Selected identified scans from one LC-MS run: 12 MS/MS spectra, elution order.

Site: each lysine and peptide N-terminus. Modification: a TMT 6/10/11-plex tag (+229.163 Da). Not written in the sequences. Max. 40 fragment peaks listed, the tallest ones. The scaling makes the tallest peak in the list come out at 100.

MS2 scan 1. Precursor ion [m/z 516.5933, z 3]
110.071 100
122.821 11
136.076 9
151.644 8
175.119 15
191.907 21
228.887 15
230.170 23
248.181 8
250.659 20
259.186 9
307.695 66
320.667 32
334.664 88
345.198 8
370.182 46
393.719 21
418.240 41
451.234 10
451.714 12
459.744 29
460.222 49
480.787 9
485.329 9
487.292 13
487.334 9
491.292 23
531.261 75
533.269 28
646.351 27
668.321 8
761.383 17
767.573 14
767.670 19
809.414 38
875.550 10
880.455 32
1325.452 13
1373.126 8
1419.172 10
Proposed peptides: {"DDAHAYLDGSVR": "99%"}
Elemental formula: C63[13C]4H103N18[15N]O23
Mass error: +0.1 ppm
Residues whose order the peaks leave open: G9-V11
Marked peaks: {"H immonium": 110.071, "Y immonium": 136.076, "y_1": 175.119, "intact tag": 230.170, "b_4^2": 334.664, "b_1": 345.198, "b_5^2": 370.182, "y_4": 418.240, "b_6^2": 451.714, "b_2": 460.222, "b_3": 531.261, "y_5": 533.269, "y_6": 646.351, "b_4": 668.321, "y_7": 809.414, "y_8": 880.455}

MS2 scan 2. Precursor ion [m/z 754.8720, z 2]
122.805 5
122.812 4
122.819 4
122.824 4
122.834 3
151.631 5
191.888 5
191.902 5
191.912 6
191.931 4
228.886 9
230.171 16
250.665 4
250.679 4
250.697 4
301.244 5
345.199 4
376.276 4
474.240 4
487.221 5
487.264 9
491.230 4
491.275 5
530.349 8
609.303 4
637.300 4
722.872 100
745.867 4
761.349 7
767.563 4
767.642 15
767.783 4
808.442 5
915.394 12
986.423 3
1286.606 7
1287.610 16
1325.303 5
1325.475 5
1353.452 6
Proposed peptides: {"DEYYDAM(ox)K": "90%"}
Elemental formula: C61[13C]8H103N11[15N]2O22S
Mass error: +1.6 ppm
Residues whose order the peaks leave open: Y4-D5
Marked peaks: {"intact tag": 230.171, "b_1": 345.199, "y_1": 376.276, "b_2": 474.240, "y_3-CH4SO": 530.349, "a_3": 609.303, "b_3": 637.300, "parent-CH4SO^2": 722.872, "parent-H2O^2": 745.867, "y_5-CH4SO": 808.442, "b_5": 915.394, "b_6": 986.423}

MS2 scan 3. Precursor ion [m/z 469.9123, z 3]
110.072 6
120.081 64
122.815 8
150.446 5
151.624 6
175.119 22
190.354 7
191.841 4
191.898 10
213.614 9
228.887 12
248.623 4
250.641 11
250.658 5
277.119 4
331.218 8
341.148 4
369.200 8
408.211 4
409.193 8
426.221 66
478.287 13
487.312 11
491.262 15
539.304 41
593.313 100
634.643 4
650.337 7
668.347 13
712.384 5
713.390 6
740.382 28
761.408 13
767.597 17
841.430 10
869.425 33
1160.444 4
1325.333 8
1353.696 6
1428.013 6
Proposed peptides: {"TFDFELGGHR": "99%"}
Elemental formula: C61[13C]4H95N16[15N]O18
Mass error: +0.4 ppm
Residues whose order the peaks leave open: G8-H9
Marked peaks: {"H immonium": 110.072, "F immonium": 120.081, "y_1": 175.119, "y_4^2": 213.614, "FE internal": 277.119, "b_1": 331.218, "y_3": 369.200, "y_7^2": 408.211, "y_4-NH3": 409.193, "y_4": 426.221, "b_2": 478.287, "y_5": 539.304, "b_3": 593.313, "y_6-H2O": 650.337, "y_6": 668.347, "a_4": 712.384, "b_4": 740.382, "a_5": 841.430, "b_5": 869.425}

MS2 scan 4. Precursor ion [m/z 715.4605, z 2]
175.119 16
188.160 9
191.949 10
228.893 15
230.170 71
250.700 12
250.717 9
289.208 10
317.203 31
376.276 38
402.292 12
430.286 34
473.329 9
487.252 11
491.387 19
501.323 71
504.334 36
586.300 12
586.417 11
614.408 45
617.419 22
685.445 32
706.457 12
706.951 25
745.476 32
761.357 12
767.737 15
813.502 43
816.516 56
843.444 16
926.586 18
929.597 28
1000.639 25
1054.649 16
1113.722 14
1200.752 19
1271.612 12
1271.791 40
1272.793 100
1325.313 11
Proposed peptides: {"SLAIAQIQK": "99%"}
Elemental formula: C59[13C]8H118N14[15N]2O17
Mass error: -0.4 ppm
Residues whose order the peaks leave open: none
Marked peaks: {"intact tag": 230.170, "a_1": 289.208, "b_1": 317.203, "y_1": 376.276, "a_2": 402.292, "b_2": 430.286, "a_3": 473.329, "b_3": 501.323, "y_2": 504.334, "a_4": 586.417, "b_4": 614.408, "y_3": 617.419, "b_5": 685.445, "parent-H2O^2": 706.457, "parent-NH3^2": 706.951, "y_4": 745.476, "b_6": 813.502, "y_5": 816.516, "b_7": 926.586, "y_6": 929.597, "y_7": 1000.639, "b_8": 1054.649, "y_8": 1113.722}

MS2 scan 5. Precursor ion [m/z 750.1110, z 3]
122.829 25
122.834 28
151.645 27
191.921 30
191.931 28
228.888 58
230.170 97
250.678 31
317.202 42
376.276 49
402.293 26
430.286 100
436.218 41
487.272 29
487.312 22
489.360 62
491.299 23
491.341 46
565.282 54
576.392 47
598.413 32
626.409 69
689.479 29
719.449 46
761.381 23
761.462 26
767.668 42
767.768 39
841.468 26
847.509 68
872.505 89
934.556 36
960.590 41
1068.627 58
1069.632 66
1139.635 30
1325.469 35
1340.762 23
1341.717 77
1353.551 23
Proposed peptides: {"NAQANIALNPVSHITVK": "90%"}
Elemental formula: C94[13C]8H172N26[15N]2O28
Mass error: +0.3 ppm
Residues whose order the peaks leave open: N1-I6, A7-N9, P10-H13, T15-V16
Marked peaks: {"intact tag": 230.170, "y_1": 376.276, "y_3": 576.392, "y_4": 689.479, "b_6": 841.468, "b_9": 1139.635}

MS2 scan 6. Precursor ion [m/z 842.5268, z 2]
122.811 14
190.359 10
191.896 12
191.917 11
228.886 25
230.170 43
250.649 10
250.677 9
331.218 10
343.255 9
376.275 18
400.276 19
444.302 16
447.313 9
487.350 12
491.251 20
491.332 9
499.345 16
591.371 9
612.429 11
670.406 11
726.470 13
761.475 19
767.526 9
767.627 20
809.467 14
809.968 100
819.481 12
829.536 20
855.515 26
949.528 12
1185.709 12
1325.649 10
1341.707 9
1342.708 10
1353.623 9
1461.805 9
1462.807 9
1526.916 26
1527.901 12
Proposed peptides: {"GIVLNEPSVVAK": "98%"}
Elemental formula: C71[13C]8H136N16[15N]2O21
Mass error: +3.2 ppm
Residues whose order the peaks leave open: G1-I2, P7-V10
Marked peaks: {"intact tag": 230.170, "y_1": 376.275, "b_2": 400.276, "y_2": 447.313, "b_3": 499.345, "b_4": 612.429, "b_5": 726.470, "y_6": 829.536, "b_6": 855.515, "y_9": 1185.709}

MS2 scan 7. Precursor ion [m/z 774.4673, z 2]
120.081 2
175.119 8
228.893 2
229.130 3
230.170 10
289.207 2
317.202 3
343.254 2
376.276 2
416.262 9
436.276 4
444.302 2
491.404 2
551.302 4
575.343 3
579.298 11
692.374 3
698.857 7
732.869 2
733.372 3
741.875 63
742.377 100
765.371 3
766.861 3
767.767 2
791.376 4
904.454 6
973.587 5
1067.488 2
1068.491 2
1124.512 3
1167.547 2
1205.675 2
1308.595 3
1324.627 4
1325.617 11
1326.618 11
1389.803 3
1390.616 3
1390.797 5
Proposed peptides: {"LTMPSSNVLK": "90%"}
Elemental formula: C63[13C]8H124N14[15N]2O19S
Mass error: +2.7 ppm
Residues whose order the peaks leave open: P4-L9
Marked peaks: {"intact tag": 230.170, "b_1": 343.254, "y_1": 376.276, "b_2": 444.302, "b_3": 575.343, "y_7": 973.587, "y_9": 1205.675}

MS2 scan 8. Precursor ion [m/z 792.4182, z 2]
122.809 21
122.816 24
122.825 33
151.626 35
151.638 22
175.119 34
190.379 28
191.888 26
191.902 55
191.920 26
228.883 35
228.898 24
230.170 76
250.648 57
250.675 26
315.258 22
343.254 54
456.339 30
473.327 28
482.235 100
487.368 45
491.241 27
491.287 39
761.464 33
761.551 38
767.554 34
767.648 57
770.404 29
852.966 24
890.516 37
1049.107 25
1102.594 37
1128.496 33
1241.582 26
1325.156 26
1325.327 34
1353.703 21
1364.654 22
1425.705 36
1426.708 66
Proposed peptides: {"LIGEFTPDSGYR": "90%"}
Elemental formula: C69[13C]4H111N16[15N]O22
Mass error: +1.5 ppm
Residues whose order the peaks leave open: G3-T6, P7-D8, S9-Y11
Marked peaks: {"y_1": 175.119, "intact tag": 230.170, "a_1": 315.258, "b_1": 343.254, "b_2": 456.339, "y_4": 482.235, "b_6": 890.516, "b_8": 1102.594, "y_10": 1128.496, "y_11": 1241.582}

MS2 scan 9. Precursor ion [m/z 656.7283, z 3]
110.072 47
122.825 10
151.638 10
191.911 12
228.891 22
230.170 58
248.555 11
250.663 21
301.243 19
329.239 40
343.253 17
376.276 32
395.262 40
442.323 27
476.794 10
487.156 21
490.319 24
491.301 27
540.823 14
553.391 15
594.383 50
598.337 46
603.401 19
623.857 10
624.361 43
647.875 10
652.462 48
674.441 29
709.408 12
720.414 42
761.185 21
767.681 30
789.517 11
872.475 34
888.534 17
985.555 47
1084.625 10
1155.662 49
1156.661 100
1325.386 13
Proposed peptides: {"LPLVHYQDVALNK": "99%"}
Elemental formula: C86[13C]8H152N20[15N]2O23
Mass error: +1.1 ppm
Residues whose order the peaks leave open: P2-L3
Marked peaks: {"H immonium": 110.072, "intact tag": 230.170, "b_1": 343.253, "y_1": 376.276, "b_5^2": 395.262, "b_6^2": 476.794, "y_2": 490.319, "b_7^2": 540.823, "b_3": 553.391, "b_8^2": 598.337, "y_3": 603.401, "b_9^2": 647.875, "b_4": 652.462, "y_4": 674.441, "b_5": 789.517, "y_6": 888.534}

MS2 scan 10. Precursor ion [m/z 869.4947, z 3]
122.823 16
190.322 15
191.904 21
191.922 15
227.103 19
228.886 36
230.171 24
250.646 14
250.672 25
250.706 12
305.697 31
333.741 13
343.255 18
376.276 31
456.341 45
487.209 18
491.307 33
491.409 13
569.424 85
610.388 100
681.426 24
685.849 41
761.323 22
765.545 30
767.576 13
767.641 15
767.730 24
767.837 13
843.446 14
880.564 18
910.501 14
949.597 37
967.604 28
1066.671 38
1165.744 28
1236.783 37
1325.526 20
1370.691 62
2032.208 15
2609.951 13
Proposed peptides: {"LLLPVDSVVAPEFSNDAPHK": "99%"}
Elemental formula: C114[13C]8H194N26[15N]2O34
Mass error: +3.9 ppm
Residues whose order the peaks leave open: P4-V5, P11-S14, N15-D16, P18-H19
Marked peaks: {"PE internal": 227.103, "intact tag": 230.171, "y_3^2": 305.697, "b_1": 343.255, "y_1": 376.276, "b_2": 456.341, "b_3": 569.424, "y_3": 610.388, "y_4": 681.426, "y_10^2": 685.849, "b_5": 765.545, "b_6": 880.564, "y_6": 910.501, "b_7-H2O": 949.597, "b_7": 967.604, "b_8": 1066.671, "b_9": 1165.744, "b_10": 1236.783, "y_10": 1370.691}

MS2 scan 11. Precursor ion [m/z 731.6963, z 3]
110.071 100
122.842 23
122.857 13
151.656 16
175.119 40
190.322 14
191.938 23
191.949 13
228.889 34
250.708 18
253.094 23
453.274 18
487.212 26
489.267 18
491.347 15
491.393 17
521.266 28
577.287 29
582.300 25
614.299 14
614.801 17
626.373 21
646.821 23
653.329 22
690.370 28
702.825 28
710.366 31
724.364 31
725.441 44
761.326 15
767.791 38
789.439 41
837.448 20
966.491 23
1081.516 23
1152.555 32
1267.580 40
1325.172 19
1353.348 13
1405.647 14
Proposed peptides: {"AM(ox)EIVHDADELASYIDR": "99%"}
Elemental formula: C91[13C]4H150N23[15N]O33S
Mass error: +2.2 ppm
Residues whose order the peaks leave open: A1-E3, S13-D16
Marked peaks: {"H immonium": 110.071, "y_1": 175.119, "HD internal": 253.094, "b_7^2": 521.266, "b_3": 577.287, "b_9^2": 614.299, "b_9^2 isotope": 614.801, "b_4-CH4SO": 626.373, "y_5": 653.329, "b_4": 690.370, "y_12^2": 702.825, "parent-CH4SO^3": 710.366, "y_6": 724.364, "b_5-CH4SO": 725.441, "b_5": 789.439, "y_7": 837.448, "y_8": 966.491, "y_9": 1081.516, "y_10": 1152.555, "y_11": 1267.580}

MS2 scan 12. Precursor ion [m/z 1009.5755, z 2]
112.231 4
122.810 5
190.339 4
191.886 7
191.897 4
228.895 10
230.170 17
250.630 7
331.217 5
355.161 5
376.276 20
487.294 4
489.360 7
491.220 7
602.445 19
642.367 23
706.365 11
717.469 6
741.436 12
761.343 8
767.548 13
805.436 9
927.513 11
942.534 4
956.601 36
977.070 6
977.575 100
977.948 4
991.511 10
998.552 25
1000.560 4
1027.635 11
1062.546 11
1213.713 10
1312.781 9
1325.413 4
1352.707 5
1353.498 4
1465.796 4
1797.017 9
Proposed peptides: {"TM(ox)LDVWAPAADLIK": "99%"}
Elemental formula: C87[13C]8H154N18[15N]2O25S
Mass error: +2.0 ppm
Residues whose order the peaks leave open: M2-D4, P8-A10
Marked peaks: {"intact tag": 230.170, "b_1": 331.217, "PAAD internal": 355.161, "y_1": 376.276, "y_2": 489.360, "y_3": 602.445, "b_4-CH4SO": 642.367, "b_4": 706.365, "y_4": 717.469, "b_5-CH4SO": 741.436, "b_5": 805.436, "b_6-CH4SO": 927.513, "y_7": 956.601, "parent-CH4SO^2": 977.575, "b_6": 991.511, "b_7-CH4SO": 998.552, "parent-H2O^2": 1000.560, "y_8": 1027.635, "b_7": 1062.546, "y_9": 1213.713, "y_10": 1312.781, "b_11-CH4SO": 1352.707, "b_12-CH4SO": 1465.796}

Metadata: The sample analysed here came from Lacticaseibacillus rhamnosus. Experimental condition: strain: BS-Pro-8 (KCTC 15876BP); material: bacterial vesicles (extracellular vesicles and cell-derived vesicles, pooled); method: TMT 6-plex, nano-LC C18, Orbitrap Exploris 480; tmt channels: extracellular vesicles and cell-derived vesicles. The protease here was trypsin. The method of fragmentation was HCD.